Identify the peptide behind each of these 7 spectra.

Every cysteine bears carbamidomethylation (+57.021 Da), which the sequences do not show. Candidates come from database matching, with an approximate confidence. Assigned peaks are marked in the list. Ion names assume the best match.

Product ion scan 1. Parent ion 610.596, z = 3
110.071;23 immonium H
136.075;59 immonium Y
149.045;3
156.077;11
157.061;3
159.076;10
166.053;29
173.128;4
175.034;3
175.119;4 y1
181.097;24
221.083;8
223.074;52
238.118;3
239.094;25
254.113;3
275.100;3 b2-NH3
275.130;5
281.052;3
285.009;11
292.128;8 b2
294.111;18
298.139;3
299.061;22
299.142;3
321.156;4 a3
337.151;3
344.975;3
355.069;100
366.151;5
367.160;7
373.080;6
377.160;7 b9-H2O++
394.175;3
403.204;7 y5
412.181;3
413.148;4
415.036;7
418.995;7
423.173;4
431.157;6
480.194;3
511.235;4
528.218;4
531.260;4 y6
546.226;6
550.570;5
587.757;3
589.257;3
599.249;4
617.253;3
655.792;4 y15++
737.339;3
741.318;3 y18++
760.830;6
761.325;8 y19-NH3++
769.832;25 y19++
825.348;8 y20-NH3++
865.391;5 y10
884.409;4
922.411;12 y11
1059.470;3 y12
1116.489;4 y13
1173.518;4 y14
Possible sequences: {"YQGGGGHGGHGGGGYQGGGGR": "fairly high, 90%"}
Calculated mass: 1828.7738 Da

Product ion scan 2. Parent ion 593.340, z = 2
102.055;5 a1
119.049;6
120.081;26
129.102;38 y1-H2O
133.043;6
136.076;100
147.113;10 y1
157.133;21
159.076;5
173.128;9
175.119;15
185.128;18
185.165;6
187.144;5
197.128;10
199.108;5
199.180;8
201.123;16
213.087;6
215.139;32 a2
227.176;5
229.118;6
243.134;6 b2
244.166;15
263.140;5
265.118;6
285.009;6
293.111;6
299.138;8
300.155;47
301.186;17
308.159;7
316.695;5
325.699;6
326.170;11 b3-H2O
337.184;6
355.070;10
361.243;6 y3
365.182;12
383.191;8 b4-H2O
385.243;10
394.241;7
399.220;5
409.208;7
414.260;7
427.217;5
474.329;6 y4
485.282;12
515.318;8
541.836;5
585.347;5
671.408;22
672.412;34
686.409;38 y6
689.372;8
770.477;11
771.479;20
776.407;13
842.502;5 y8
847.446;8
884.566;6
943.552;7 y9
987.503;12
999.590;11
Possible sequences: {"ELTGVPDLTLK": "high, 99%"}
Calculated mass: 1184.6653 Da

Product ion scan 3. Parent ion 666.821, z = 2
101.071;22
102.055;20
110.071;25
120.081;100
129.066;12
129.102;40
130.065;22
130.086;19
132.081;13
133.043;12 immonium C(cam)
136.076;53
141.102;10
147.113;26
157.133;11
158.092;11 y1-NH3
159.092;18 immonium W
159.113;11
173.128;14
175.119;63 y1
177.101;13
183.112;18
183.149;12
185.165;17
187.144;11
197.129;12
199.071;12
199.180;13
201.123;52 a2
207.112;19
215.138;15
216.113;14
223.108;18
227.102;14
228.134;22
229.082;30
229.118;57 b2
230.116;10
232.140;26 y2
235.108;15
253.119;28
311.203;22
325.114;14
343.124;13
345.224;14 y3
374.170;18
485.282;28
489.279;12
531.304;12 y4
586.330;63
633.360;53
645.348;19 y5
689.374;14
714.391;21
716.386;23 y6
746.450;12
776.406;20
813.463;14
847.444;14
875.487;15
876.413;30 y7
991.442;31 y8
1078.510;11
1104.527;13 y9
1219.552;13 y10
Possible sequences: {"IDLDCANWLGR": "high, 99%"}
Calculated mass: 1331.6292 Da

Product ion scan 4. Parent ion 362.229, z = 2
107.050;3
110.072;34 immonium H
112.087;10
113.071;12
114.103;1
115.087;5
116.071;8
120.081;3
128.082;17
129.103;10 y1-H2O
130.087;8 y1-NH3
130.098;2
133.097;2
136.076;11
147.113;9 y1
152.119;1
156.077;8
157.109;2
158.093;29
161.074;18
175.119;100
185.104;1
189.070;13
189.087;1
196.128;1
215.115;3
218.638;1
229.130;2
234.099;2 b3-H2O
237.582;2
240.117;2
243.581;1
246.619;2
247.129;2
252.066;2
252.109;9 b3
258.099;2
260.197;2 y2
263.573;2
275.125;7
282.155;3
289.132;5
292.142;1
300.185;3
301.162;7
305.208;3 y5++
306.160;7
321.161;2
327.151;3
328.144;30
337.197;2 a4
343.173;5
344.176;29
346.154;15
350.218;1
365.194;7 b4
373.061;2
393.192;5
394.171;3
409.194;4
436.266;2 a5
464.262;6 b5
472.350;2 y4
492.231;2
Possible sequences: {"GGHIVIK": "fairly high, 95%"}
Calculated mass: 722.4439 Da

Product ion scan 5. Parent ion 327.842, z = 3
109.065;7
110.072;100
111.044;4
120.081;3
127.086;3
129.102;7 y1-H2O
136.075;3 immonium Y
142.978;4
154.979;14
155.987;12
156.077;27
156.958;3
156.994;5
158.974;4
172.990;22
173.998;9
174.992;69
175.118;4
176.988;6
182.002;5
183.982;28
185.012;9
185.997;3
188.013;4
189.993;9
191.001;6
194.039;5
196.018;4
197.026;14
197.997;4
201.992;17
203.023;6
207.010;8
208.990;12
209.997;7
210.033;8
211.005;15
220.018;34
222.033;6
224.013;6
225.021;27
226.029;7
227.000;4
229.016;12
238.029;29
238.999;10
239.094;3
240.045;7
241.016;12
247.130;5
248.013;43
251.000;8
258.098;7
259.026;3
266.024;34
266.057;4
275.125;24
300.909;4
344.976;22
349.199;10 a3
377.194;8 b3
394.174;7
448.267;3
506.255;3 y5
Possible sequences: {"RGYVASNSK": "fairly high, 85%"}
Calculated mass: 980.5039 Da

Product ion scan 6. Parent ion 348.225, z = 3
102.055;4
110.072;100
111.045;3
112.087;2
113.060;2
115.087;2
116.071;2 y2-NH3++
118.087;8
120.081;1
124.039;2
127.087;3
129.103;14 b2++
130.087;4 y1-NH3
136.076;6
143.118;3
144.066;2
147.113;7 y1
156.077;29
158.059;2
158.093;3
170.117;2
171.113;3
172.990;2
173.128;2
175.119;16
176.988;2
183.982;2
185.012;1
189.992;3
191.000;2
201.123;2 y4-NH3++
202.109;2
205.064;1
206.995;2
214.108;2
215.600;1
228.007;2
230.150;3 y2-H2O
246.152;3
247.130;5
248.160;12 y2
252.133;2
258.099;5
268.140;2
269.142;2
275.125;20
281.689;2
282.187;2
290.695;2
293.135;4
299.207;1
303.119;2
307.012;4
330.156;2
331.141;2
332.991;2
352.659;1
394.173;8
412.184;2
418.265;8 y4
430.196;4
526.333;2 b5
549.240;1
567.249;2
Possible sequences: {"KKPATVAVTK": "high, 98%"}
Calculated mass: 1041.6546 Da

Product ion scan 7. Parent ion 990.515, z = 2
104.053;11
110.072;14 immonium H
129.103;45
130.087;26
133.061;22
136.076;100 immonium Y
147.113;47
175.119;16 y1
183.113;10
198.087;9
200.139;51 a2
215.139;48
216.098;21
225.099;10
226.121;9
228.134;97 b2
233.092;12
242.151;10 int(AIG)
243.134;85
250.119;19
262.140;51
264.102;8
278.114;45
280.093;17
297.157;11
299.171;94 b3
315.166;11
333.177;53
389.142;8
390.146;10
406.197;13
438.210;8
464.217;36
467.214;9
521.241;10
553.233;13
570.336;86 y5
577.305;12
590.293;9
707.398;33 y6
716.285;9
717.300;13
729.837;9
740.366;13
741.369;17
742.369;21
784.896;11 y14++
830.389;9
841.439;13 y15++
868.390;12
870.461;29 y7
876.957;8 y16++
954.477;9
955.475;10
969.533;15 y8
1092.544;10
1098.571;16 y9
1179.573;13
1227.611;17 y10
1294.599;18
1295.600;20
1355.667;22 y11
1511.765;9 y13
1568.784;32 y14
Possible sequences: {"NIAIGGVQEEVYHPNALR": "high, 99%"}
Calculated mass: 1979.0225 Da

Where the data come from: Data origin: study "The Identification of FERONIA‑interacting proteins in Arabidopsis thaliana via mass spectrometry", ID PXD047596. The material is from Arabidopsis thaliana. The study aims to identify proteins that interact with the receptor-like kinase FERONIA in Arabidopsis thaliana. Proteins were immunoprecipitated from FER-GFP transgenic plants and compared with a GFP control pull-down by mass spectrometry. Enzyme: trypsin. Recorded with HCD fragmentation (instrument: Q Exactive HF-X).